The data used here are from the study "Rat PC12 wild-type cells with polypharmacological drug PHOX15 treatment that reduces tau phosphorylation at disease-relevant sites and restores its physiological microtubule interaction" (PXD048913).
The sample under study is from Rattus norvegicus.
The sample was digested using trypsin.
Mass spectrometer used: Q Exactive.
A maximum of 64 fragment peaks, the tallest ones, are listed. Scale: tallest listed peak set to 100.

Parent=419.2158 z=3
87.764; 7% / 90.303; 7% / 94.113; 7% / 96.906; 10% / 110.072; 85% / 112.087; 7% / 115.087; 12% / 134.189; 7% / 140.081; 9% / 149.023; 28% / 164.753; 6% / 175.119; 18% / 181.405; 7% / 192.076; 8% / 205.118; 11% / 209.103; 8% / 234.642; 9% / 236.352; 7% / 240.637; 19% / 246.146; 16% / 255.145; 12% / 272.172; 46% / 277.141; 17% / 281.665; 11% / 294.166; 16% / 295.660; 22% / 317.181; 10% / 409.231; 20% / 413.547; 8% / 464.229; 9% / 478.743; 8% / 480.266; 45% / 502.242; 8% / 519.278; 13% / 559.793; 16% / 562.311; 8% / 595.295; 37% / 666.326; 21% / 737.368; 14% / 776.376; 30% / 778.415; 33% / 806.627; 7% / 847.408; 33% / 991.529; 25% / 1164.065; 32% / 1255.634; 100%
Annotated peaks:
m/z 110.072: immonium H
m/z 112.087: immonium R-NH3
m/z 175.119: y1
m/z 205.118: y3^2
m/z 209.103: AH internal
m/z 240.637: y4^2
m/z 255.145: y2-NH3
m/z 272.172: y2
m/z 277.141: b2-NH3
m/z 294.166: b2
m/z 295.660: b5^2
m/z 409.231: y3
m/z 413.547: parent-NH3^3
m/z 480.266: y4
m/z 519.278: b4
m/z 559.793: y10^2
m/z 595.295: y5
m/z 666.326: y6
m/z 737.368: y7
m/z 776.376: b7
m/z 847.408: b8
m/z 1255.634: parent
Rank 1: HRPQAADAHPR
P(correct): 90%
Mods: none; Precursor error: -5.9 ppm; Bond coverage: 9 of 10; Taxon: Rattus norvegicus